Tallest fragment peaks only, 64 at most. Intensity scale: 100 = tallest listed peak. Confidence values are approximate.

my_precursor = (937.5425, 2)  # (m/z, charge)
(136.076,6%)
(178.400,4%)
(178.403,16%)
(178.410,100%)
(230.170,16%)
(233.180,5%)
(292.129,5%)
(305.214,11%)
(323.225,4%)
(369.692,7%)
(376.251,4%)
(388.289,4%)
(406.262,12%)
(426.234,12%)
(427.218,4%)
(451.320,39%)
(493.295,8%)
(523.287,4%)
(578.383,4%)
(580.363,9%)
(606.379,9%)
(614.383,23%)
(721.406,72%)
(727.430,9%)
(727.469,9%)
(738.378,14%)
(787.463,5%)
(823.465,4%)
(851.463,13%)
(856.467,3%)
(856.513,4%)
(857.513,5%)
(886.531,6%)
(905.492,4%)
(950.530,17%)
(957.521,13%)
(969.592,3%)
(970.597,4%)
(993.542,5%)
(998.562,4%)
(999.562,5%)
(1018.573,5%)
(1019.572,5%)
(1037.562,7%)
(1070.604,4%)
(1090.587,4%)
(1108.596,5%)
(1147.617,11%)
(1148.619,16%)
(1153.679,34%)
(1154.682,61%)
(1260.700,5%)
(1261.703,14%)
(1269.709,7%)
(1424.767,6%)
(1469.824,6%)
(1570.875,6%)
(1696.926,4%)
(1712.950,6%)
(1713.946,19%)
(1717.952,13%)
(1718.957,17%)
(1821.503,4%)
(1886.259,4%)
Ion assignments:
  451.320 y1 +K[TMTpro]
  614.383 y2 +Y
  727.469 y3 +I
  856.513 y4 +E
  969.592 y5 +L
  1153.679 y7 +PS
  406.262 b1 +[TMTpro]-T
  493.295 b2 +S
  606.379 b3 +L
  721.406 b4 +D
  905.492 b6 +PS
  1018.573 b7 +L
  1147.617 b8 +E
  1260.700 b9 +I
  578.383 a3
  427.218 int. PSLE
  136.076 imm. Y
  305.214 intact tag
  970.597 y5 isotope
  1019.572 b7 isotope
  1148.619 b8 isotope
Best candidate: [TMTpro]-TSLDPSLEIYK[TMTpro]
How sure: 0.99
Mods: a TMTpro tag on the N-terminus and a TMTpro tag on K11
Calculated mass: 1873.0694 Da
Error: +0.6 ppm
Cleavages seen: 9 of 10
Protein's organism: Homo sapiens
Precursor neutral mass: 1873.070 Da
Order not shown by the fragments: P5-S6

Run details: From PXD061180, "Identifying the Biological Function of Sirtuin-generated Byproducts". The sample material stems from Homo sapiens. Sample details: strain: HCT116; material: cell lysate; extract: soluble fraction after 48-58 °C heat gradient; multiplexed treatments: water control, O-acetyl-ADP-ribose, ADP-ribose, nicotinamide, NAD, AMP (1 mM each). Digestion enzyme: trypsin. Fragmentation by HCD; spectra measured on Orbitrap Fusion Lumos.